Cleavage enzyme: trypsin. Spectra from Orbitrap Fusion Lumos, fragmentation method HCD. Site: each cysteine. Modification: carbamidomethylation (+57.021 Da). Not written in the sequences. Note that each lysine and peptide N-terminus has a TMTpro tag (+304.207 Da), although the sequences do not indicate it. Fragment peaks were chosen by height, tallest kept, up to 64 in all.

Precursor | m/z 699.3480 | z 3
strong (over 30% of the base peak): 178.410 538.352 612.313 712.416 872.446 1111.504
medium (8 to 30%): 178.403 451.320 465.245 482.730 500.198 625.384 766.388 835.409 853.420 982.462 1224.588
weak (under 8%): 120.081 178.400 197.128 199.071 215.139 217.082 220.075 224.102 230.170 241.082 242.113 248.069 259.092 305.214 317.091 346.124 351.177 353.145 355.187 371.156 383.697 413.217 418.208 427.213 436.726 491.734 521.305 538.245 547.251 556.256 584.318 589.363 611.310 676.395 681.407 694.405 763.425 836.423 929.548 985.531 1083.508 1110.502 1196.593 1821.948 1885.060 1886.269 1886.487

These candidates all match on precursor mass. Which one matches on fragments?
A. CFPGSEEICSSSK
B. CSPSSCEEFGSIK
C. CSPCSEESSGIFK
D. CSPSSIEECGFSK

Select A (CFPGSEEICSSSK). The b and y ion matches total 14 for A, 2 for B, 2 for C and 3 for D.

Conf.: firm, 99%
Matched peaks: 612.313: b2, 1111.504: b7, 712.416: y4, 872.446: y5, 538.352: y2, 625.384: y3, 451.320: y1, 982.462: b6, 766.388: b4, 465.245: b1, 1224.588: b8, 853.420: b5, 500.198: internal PGSEE, 835.409: b5-H2O, 1083.508: a7, 584.318: a2, 371.156: internal PGSE, 224.102: internal PGS-H2O, 985.531: y6, 259.092: internal EE, 436.726: y5 2+, 248.069: internal CS, 305.214: cleaved tag, 346.124: internal SEE, 241.082: internal EE-H2O, 242.113: internal PGS, 199.071: internal SE-H2O, 694.405: y4-H2O, 120.081: Imm-F, 220.075: internal CS-CO, 1196.593: a8, 217.082: internal SE